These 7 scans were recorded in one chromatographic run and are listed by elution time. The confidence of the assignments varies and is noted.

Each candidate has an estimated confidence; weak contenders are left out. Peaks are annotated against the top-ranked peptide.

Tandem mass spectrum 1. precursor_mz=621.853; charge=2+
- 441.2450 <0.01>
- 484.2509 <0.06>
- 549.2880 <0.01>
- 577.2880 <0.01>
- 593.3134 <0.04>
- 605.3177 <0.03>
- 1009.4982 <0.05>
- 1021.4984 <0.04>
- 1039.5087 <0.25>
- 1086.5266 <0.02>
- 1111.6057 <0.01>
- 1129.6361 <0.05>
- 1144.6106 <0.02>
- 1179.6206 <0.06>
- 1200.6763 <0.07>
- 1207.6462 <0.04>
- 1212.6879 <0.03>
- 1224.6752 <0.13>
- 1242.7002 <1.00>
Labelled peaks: -
Rank 1: no confident match

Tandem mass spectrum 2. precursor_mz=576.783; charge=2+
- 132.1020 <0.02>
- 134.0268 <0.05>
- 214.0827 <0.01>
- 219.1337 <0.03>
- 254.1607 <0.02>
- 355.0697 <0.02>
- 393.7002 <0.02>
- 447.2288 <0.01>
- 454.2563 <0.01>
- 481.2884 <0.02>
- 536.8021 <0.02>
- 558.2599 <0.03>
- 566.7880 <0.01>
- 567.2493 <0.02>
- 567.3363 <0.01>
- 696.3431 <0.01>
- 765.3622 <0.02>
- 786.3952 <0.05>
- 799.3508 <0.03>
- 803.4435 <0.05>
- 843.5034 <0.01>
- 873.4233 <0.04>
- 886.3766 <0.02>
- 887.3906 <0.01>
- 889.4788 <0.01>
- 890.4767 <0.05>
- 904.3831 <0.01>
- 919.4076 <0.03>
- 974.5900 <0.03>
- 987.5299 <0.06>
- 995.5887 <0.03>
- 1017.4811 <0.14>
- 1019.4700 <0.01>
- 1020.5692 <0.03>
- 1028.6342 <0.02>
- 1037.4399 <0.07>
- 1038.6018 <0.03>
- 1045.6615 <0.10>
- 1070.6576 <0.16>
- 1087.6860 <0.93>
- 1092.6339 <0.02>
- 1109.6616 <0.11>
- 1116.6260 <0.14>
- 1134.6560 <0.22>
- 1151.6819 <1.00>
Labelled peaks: -
Rank 1: no peptide assigned

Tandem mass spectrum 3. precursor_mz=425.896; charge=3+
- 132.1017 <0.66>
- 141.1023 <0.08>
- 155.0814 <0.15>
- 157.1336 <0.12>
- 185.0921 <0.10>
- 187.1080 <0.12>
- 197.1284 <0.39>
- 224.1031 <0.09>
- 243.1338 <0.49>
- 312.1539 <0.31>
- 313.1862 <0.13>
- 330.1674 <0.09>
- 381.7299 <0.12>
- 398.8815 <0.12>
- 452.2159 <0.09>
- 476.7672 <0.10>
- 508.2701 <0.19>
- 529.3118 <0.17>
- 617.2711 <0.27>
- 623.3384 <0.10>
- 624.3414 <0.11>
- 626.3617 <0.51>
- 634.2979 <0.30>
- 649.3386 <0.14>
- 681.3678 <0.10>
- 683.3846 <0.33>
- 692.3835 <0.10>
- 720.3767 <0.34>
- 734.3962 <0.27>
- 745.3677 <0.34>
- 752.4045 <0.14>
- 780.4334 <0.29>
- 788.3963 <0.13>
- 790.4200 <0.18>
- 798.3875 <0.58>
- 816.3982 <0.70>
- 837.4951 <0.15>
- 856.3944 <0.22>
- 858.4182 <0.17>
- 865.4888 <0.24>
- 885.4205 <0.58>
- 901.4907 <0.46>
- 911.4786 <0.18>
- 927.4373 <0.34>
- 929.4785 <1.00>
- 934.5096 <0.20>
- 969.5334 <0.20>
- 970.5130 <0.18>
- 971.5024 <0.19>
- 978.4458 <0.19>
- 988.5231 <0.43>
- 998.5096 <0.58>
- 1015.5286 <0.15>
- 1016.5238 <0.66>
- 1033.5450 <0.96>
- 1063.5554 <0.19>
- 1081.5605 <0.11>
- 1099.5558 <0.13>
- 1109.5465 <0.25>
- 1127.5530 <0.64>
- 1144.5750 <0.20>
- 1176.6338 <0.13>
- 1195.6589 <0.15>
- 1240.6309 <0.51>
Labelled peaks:
m/z 132.10: y1 +L
m/z 185.09: b2 +SP
m/z 617.27: b5 +RM(ox)E
m/z 745.37: b6 +K
m/z 816.40: b7 +A
m/z 929.48: b8 +L
m/z 1016.52: b9 +S
m/z 1144.58: b10 +Q
m/z 243.13: y2-NH3
m/z 330.17: y3-NH3
m/z 681.37: b6-CH4SO
m/z 752.40: b7-CH4SO
m/z 798.39: b7-H2O
m/z 865.49: b8-CH4SO
m/z 911.48: b8-H2O
m/z 998.51: b9-H2O
m/z 1127.55: b10-NH3
m/z 901.49: a8
m/z 988.52: a9
Rank 1: SPRM(ox)EKALSQL [confident]

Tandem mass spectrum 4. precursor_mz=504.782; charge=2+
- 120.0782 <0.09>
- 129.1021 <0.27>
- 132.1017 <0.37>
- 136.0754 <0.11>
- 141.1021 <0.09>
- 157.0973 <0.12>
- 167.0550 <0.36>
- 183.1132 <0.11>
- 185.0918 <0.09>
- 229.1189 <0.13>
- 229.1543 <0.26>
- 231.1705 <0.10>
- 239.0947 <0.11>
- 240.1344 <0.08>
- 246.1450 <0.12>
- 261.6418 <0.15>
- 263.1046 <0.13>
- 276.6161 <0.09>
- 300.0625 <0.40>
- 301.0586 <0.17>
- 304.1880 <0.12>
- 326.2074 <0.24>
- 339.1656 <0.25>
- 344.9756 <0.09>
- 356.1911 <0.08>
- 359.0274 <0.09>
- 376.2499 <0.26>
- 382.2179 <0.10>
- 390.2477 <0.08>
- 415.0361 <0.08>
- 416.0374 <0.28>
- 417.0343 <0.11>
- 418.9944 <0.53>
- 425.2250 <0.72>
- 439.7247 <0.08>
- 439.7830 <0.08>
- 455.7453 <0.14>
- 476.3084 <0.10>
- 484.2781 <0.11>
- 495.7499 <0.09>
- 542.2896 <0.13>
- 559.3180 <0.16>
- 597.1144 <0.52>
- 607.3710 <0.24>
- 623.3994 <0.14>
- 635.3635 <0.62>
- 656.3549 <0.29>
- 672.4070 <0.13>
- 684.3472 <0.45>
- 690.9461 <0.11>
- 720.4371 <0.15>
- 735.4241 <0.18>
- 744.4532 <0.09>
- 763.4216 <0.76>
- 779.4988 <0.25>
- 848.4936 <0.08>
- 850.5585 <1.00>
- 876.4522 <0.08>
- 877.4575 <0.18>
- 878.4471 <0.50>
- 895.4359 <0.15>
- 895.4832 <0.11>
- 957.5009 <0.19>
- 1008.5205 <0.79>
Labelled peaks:
m/z 132.10: y1 +L
m/z 246.15: y2 +N
m/z 425.23: b4
m/z 261.64: b5^2 +P
m/z 635.36: b6 +L
m/z 763.42: b7 +Q
m/z 382.22: b7^2
m/z 877.46: b8 +N
m/z 229.12: y2-NH3
m/z 356.19: y3-H2O
m/z 607.37: a6
m/z 735.42: a7
Rank 1: RPGNPLQNL [probable]

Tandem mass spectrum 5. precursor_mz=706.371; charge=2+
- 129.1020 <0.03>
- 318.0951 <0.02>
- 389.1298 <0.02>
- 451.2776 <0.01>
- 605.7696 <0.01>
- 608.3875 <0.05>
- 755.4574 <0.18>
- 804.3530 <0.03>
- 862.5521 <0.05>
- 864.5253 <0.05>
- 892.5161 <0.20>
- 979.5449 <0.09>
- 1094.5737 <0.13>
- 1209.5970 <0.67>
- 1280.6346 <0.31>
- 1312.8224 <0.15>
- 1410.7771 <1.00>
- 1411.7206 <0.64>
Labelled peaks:
m/z 804.35: y7
m/z 608.39: b6
m/z 755.46: b7 +F
m/z 892.52: b8 +H
m/z 979.54: b9 +S
m/z 1094.57: b10 +D
m/z 1209.60: b11 +D
m/z 1280.63: b12 +A
m/z 864.53: a8
m/z 318.10: internal SDD
m/z 389.13: internal SDDA
Rank 1: VPRAAIFHSDDAL [confident]

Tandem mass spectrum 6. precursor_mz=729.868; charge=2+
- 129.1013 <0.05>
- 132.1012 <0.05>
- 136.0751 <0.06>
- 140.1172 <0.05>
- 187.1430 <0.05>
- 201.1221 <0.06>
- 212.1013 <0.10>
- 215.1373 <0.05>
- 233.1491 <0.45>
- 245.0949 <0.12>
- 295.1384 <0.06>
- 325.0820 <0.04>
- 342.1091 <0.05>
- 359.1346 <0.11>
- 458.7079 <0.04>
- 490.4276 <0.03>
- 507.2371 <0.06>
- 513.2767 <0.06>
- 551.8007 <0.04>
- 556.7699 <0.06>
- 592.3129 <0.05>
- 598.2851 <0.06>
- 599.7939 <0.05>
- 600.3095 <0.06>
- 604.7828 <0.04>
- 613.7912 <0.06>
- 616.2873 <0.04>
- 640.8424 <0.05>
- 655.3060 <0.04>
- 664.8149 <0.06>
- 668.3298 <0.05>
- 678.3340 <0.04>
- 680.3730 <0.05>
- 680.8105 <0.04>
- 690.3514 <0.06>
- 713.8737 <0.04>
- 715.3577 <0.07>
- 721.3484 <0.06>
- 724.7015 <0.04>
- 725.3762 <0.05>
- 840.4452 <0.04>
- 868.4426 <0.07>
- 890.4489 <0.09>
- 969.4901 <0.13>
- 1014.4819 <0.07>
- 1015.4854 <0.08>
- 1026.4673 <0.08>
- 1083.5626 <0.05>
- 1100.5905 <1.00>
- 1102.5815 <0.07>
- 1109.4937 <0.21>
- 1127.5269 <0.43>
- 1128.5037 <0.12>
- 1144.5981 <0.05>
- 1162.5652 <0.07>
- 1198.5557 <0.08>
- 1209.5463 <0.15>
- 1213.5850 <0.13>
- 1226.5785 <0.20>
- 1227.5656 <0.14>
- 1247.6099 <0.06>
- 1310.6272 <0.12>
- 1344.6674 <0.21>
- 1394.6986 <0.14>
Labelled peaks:
m/z 132.10: y1 +L
m/z 233.15: y2 +T
m/z 890.45: y8
m/z 1100.59: y10 +PI
m/z 1247.61: y11 +M(ox)
m/z 1344.67: y12 +P
m/z 212.10: b2 +NP
m/z 359.13: b3 +M(ox)
m/z 725.38: b6 +PIR
m/z 1026.47: b9 +EGD
m/z 1127.53: b10 +T
m/z 1226.58: b11 +V
m/z 613.79: b11^2
m/z 215.14: y2-H2O
m/z 1083.56: y10-NH3
m/z 295.14: b3-CH4SO
m/z 342.11: b3-NH3
m/z 1109.49: b10-H2O
m/z 1209.55: b11-NH3
m/z 604.78: b11-H2O^2
m/z 1310.63: b12-NH3
m/z 655.31: b12-H2O^2
m/z 721.35: p-NH3^2
m/z 201.12: internal TV
m/z 245.09: internal PM(ox)
m/z 668.33: internal PIREGD
Rank 1: NPM(ox)PIREGDTVTL [confident]

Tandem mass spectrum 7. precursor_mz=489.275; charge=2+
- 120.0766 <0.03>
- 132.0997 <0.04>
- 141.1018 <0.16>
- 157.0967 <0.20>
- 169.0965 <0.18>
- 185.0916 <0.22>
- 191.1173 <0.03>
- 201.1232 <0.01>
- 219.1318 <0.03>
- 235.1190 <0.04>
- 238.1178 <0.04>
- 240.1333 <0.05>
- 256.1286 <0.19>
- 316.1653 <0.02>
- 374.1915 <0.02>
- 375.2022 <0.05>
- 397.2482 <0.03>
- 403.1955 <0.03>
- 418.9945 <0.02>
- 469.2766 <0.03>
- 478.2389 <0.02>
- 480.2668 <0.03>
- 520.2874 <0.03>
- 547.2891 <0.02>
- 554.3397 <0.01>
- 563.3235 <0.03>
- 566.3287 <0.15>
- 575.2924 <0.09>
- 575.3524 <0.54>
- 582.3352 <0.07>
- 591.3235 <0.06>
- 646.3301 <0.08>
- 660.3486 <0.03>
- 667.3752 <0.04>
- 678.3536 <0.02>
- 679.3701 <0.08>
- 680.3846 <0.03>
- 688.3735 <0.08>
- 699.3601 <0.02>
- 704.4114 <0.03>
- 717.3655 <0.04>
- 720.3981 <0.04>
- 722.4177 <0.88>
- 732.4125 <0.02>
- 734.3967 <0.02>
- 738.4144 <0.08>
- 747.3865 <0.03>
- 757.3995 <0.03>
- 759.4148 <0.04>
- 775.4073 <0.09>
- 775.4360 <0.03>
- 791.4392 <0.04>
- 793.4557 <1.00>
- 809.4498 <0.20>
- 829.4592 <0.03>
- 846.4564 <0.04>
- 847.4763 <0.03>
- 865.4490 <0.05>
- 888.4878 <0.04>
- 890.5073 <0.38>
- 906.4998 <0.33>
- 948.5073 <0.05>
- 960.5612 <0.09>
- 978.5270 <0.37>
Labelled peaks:
m/z 132.10: y1 +L
m/z 219.13: y2 +S
m/z 469.28: y4 +HL
m/z 566.33: y5 +P
m/z 667.38: y6 +T
m/z 738.41: y7 +A
m/z 809.45: y8 +A
m/z 906.50: y9 +P
m/z 169.10: b2 +AP
m/z 240.13: b3 +A
m/z 646.33: b7
m/z 759.41: b8 +L
m/z 201.12: y2-H2O
m/z 720.40: y7-H2O
m/z 791.44: y8-H2O
m/z 888.49: y9-H2O
m/z 141.10: a2
m/z 480.27: p-H2O^2
m/z 575.29: internal PAATPH
Rank 1: APAATPHLSL [confident]
Probable second peptide in the scan: SPAFSTRVL, 2+, precursor 489.28. Ions: b2 185.09, b3 256.13, b4 403.20, y5 575.35, y6 722.42, y7 793.46, y8 890.51

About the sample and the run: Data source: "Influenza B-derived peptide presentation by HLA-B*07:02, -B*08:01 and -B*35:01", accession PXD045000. Organism: Homo sapiens. The sample: strain: C1R.B*07:02; material: B-lymphoblastoid cells; genotype: transfected with HLA-B*07:02; treatment: uninfected; extract: HLA class I peptides immunopurified with W6/32 antibody; fraction: pool 8. The peptides were not produced by a protease digestion step. The measurements were made on Q Exactive.